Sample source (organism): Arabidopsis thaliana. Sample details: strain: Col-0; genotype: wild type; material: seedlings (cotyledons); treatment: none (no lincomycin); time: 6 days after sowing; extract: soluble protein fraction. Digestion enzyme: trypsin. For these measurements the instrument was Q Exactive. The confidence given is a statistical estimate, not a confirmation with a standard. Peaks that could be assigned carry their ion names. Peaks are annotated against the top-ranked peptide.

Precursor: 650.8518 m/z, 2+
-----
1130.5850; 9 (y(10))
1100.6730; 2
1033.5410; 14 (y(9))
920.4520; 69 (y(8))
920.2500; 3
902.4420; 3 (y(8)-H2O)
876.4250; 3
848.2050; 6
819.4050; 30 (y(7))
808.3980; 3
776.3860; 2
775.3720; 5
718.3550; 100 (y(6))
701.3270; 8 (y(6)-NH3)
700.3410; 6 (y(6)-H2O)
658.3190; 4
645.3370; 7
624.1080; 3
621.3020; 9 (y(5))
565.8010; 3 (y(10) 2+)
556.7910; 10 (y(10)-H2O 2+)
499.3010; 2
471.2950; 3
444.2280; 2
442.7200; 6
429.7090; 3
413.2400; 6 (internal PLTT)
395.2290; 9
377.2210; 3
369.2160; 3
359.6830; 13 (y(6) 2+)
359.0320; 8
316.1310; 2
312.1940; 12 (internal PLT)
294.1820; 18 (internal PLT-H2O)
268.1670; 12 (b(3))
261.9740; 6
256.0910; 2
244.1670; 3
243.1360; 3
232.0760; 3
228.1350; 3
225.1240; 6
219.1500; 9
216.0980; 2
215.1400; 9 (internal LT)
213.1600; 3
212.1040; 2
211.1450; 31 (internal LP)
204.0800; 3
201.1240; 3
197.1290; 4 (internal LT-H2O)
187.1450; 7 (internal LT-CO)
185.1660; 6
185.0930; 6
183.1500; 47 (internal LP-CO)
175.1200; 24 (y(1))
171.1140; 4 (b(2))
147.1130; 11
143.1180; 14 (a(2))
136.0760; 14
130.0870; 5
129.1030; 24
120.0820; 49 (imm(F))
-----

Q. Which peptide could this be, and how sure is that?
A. GLPLTTPPFSDR (firm)

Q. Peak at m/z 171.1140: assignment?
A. You are looking at b(2) at m/z 171.1140, which corresponds to the first 2 residues (GL), charge 1+.

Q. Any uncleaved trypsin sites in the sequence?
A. There are none.

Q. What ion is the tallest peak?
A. m/z 718.3550 = y(6); the last 6 residues (PPFSDR), charge 1+.

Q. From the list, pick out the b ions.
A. b2 and b3.